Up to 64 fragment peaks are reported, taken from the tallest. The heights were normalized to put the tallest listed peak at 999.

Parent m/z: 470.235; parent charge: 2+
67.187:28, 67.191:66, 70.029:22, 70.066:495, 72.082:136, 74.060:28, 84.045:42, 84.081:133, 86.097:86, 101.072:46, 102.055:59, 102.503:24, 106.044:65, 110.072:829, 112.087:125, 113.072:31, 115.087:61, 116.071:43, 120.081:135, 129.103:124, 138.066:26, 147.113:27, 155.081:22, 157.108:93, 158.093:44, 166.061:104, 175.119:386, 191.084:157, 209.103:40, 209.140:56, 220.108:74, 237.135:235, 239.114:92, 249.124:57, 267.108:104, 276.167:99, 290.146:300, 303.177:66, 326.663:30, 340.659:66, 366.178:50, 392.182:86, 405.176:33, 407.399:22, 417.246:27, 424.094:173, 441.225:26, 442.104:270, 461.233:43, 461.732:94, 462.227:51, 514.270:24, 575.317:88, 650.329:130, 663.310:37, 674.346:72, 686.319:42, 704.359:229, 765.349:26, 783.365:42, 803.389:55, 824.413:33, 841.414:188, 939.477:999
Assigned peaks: y1 175.119 | y2 290.146 | y3 405.176 | y6 686.319 | y7 783.365 | y7++ 392.182 | b6 650.329 | b7 765.349 | y1-H2O 157.108 | y1-NH3 158.093 | b2-NH3 237.135 | prec-H2O++ 461.233 | imm(P) 70.066 | imm(R-NH3) 112.087
Ranking:
- RPPSPDDR - confident
Modified residues: none | Explained intensity: 28% | Cleavages seen: 5 of 7 | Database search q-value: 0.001 | Observed mass: 938.455 Da | Order not fixed by the main ion series: P3-P5

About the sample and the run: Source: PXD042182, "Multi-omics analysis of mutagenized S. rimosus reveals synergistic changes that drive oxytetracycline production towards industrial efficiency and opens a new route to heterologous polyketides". Source species: Streptomyces rimosus subsp. rimosus. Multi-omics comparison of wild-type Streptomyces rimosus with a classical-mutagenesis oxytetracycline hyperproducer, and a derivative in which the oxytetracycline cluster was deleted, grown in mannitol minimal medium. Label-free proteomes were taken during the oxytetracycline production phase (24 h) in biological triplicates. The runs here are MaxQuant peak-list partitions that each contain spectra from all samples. Cleaved with trypsin. Analysis was carried out on Q Exactive HF. Processing: isotope clusters collapsed and converted to charge 1; other peaks left as measured.